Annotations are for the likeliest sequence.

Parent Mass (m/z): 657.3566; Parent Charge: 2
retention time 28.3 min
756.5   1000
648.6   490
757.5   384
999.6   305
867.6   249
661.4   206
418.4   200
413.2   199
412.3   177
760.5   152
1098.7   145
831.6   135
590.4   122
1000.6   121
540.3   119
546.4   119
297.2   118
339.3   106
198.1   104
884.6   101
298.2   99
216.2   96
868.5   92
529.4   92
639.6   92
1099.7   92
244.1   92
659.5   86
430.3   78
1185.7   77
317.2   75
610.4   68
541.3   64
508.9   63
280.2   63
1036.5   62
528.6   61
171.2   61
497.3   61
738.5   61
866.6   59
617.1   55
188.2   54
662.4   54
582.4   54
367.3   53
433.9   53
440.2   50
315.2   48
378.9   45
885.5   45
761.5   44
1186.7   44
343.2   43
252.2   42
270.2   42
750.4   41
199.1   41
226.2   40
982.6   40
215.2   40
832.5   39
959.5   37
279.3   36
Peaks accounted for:
| m/z | ion |
|---|---|
| 317.2 | y3 |
| 418.4 | y4 |
| 546.4 | y5 |
| 659.5 | y6 |
| 756.5 | y7 |
| 378.9 | y7(2+) |
| 884.6 | y8 |
| 999.6 | y9 |
| 1098.7 | y10 |
| 1185.7 | y11 |
| 216.2 | b2 |
| 315.2 | b3 |
| 430.3 | b4 |
| 529.4 | y5-NH3 |
| 738.5 | y7-H2O |
| 866.6 | y8-H2O |
| 867.6 | y8-NH3 |
| 982.6 | y9-NH3 |
| 198.1 | b2-H2O |
| 297.2 | b3-H2O |
| 412.3 | b4-H2O |
| 413.2 | b4-NH3 |
| 540.3 | b5-H2O |
| 750.4 | b7-H2O |
| 1036.5 | b10-H2O |
| 188.2 | a2 |
| 648.6 | parent-H2O(2+) |
| 757.5 | y7 M+1 |
| 868.5 | y8-NH3 M+1 |
| 885.5 | y8 M+1 |
| 1000.6 | y9 M+1 |
| 1099.7 | y10 M+1 |
| 1186.7 | y11 M+1 |
ID: QSVDQPLQTGIK
Conf.: confident
Elemental formula: C56H96N16O20 | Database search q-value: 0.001 | Observed mass: 1312.699 Da | Order not shown by the fragments: G10-K12

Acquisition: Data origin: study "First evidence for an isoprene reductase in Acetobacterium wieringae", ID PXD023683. Sample details: organism: enrichment culture (Acetobacterium wieringae and Comamonas sp.); material: cells; medium: H2/bicarbonate minimal medium; treatment: no isoprene; time: 10 days. The proteins had been digested by trypsin. The spectra come from Orbitrap Fusion Lumos, and fragmentation was by HCD. The fragment scans are low resolution (about ±0.5 m/z).